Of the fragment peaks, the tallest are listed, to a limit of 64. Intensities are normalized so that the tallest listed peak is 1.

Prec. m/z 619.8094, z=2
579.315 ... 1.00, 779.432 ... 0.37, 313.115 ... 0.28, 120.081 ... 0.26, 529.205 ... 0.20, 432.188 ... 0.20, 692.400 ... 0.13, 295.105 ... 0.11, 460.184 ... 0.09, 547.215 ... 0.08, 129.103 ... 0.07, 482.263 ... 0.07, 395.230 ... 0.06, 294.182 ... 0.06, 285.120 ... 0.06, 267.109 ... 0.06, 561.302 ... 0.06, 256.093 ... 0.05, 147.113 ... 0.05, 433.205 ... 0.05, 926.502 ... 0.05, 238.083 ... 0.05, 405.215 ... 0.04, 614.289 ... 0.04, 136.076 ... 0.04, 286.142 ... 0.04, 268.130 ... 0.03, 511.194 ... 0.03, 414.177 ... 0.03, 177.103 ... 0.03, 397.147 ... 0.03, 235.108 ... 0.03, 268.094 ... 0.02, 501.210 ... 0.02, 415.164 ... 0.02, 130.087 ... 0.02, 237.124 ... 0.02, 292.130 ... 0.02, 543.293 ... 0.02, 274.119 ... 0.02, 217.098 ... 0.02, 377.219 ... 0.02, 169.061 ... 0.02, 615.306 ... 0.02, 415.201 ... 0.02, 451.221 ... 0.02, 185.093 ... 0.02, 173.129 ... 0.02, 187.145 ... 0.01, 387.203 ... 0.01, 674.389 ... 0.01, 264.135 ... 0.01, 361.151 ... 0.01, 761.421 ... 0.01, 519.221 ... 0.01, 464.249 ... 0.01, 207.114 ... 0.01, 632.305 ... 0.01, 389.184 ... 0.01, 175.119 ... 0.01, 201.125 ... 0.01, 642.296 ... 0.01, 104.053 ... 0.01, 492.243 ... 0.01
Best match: [Gln->pyro-Glu]-QGSGFSIPSTFK, confident, 99%
Modified residues: cyclisation to pyroglutamate on the N-terminus
Mass error: +5.1 ppm
Matched intensity: 86%
Bonds covered: 10 of 11
From protein: Tungsten containing formylmethanofuran dehydrogenase, subunit A (fwdA, Q6LXU8)
Organism: Methanococcus maripaludis
Precursor neutral mass: 1237.604 Da
Order taken from the database: Q1-G2
Fragment ions:
m/z 147.113: y1
m/z 294.182: y2
m/z 395.230: y3
m/z 482.263: y4
m/z 579.315: y5
m/z 692.400: y6
m/z 779.432: y7
m/z 926.502: y8
m/z 169.061: b2
m/z 256.093: b3
m/z 313.115: b4
m/z 460.184: b5
m/z 547.215: b6
m/z 129.103: y1-H2O
m/z 130.087: y1-NH3
m/z 377.219: y3-H2O
m/z 464.249: y4-H2O
m/z 561.302: y5-H2O
m/z 674.389: y6-H2O
m/z 761.421: y7-H2O
m/z 238.083: b3-H2O
m/z 295.105: b4-H2O
m/z 529.205: b6-H2O
m/z 642.296: b7-H2O
m/z 285.120: a4
m/z 432.188: a5
m/z 519.221: a6
m/z 173.129: int SI-CO
m/z 185.093: int PS
m/z 201.125: int SI
m/z 207.114: int FS-CO
m/z 217.098: int FS-H2O
m/z 235.108: int FS
m/z 268.130: int PST-H2O
m/z 274.119: int SGF-H2O
m/z 286.142: int PST
m/z 292.130: int SGF
m/z 405.215: int GFSI
m/z 120.081: immonium F

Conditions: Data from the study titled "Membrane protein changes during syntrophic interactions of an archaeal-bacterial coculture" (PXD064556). Organisms in this study: Nitratidesulfovibrio vulgaris str. Hildenborough and Methanococcus maripaludis S2. Conditions of this sample: treatment: monoculture; material: whole cells; medium: CCMA medium, anaerobic, 37 °C; time: stationary phase. Proteolysis: trypsin. The measurements used Orbitrap Exploris 480 as the mass spectrometer and HCD for fragmentation.